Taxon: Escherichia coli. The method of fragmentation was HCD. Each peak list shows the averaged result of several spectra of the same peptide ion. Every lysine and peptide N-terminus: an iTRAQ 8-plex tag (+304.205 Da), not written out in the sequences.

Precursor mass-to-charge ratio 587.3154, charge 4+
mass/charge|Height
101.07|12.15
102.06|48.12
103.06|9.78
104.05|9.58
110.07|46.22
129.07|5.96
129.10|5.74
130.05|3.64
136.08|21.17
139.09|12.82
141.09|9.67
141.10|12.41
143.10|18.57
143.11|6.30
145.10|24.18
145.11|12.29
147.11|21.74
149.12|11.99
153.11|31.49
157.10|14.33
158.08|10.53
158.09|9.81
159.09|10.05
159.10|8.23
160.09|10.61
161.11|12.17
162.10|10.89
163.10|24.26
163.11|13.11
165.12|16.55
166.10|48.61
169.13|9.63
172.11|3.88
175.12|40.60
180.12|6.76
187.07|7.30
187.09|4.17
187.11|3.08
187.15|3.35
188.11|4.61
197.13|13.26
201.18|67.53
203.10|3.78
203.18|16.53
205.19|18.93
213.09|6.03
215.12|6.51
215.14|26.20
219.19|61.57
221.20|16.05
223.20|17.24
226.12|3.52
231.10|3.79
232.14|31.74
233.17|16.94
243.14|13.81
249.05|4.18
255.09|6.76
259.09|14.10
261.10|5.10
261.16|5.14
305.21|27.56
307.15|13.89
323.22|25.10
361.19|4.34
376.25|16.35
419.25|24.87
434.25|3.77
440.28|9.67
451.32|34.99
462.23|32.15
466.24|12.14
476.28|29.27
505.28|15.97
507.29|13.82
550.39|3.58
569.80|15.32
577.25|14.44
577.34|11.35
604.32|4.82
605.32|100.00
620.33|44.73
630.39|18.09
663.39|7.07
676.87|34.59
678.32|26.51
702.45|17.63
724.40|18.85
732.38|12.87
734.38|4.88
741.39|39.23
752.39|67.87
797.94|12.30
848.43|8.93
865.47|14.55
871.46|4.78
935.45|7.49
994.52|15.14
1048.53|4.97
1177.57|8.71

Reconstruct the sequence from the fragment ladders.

Neutral mass 2345.232 Da (precursor m/z 587.3154, 4+).

y ladder, read from the C-terminal end, beginning with water plus a proton (19.018):
y1 175.12: +156.10 = R
y2 232.14: +57.02 = G
y3 361.19: +129.05 = E
y4 462.23: +101.04 = T
y5 577.25: +115.02 = D
Step from the last y ion to MH+: 1768.99 = a stretch that the mass alone does not identify

b ions: N-terminus first, starting mass one proton (1.007):
b1 419.25: +418.24 = N with the terminal +304.21
b2 476.28: +57.03 = G
b3 605.32: +129.04 = E
b4 752.39: +147.07 = F
b5 865.47: +113.08 = L/I
b6 994.52: +129.05 = E

Joining the ladders at b 994.52 and y 577.25: 775.48 = a stretch that the mass alone does not identify

These steps get as far as NGEFLE<775.48>DTEGR, leaving the gaps open. I and L are not distinguished.

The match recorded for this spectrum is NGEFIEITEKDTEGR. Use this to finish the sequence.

ITEK[iTRAQ8plex] accounts for the 775.48 gap (calc. 775.475).
The whole peptide comes to 2345.232 Da, against 2345.232 measured.

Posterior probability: 99%
Interpreted peaks: 102.06 = Imm-E; 158.09 = y1-17; 175.12 = y1; 215.12 = y2-17; 232.14 = y2; 305.21 = tag ion; 361.19 = y3; 419.25 = b1; 462.23 = y4; 476.28 = b2; 505.28 = y6^2+; 569.80 = y7^2+; 577.25 = y5; 577.34 = a3; 605.32 = b3; 620.33 = y8^2+; 663.39 = int(TEK); 676.87 = y9^2+; 724.40 = a4; 732.38 = y10-18^2+; 734.38 = b4-18; 741.39 = y10^2+; 752.39 = b4; 797.94 = y11^2+; 848.43 = b5-17; 865.47 = b5; 871.46 = y12^2+; 994.52 = b6